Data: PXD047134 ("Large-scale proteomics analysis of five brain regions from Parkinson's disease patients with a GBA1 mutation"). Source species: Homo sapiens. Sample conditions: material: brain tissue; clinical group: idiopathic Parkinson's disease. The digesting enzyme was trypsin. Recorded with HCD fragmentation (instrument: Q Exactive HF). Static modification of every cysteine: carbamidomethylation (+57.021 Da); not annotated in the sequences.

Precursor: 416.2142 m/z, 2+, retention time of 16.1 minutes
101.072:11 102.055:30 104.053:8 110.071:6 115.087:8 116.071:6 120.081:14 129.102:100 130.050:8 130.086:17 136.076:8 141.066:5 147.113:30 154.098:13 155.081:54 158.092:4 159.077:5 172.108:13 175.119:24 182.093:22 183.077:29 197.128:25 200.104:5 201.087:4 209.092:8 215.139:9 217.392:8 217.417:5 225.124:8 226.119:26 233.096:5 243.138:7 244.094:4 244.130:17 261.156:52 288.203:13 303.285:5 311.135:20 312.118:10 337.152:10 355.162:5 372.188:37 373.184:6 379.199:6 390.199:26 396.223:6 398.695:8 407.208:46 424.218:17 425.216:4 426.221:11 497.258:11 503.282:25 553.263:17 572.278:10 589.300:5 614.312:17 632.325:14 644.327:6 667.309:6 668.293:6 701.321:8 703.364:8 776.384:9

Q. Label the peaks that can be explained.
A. 147.113 is y1 +K, 261.156 is y2 +N, 390.199 is y3 +E, 503.282 is y4 +I, 632.325 is y5 +E, 703.364 is y6 +A, 200.104 is b2 +QA, 129.102 is y1-H2O, 130.086 is y1-NH3, 244.130 is y2-NH3, 372.188 is y3-H2O, 243.138 is y4-H2O++, 614.312 is y5-H2O, 182.093 is b2-H2O, 183.077 is b2-NH3, 311.135 is b3-H2O, 312.118 is b3-NH3, 424.218 is b4-H2O, 553.263 is b5-H2O, 667.309 is b6-H2O, 668.293 is b6-NH3, 101.072 is a1, 172.108 is a2, 407.208 is precursor-H2O++, 201.087 is internal AE, 244.094 is internal EN, 102.055 is immonium E

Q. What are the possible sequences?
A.
#1 QAEIENK 99%

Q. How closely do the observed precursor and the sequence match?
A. Theory gives m/z 416.2140; the error is then +0.5 ppm.

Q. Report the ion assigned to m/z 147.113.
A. m/z: 147.113 | Ion: y1 | Description: the last residue (K), charge 1+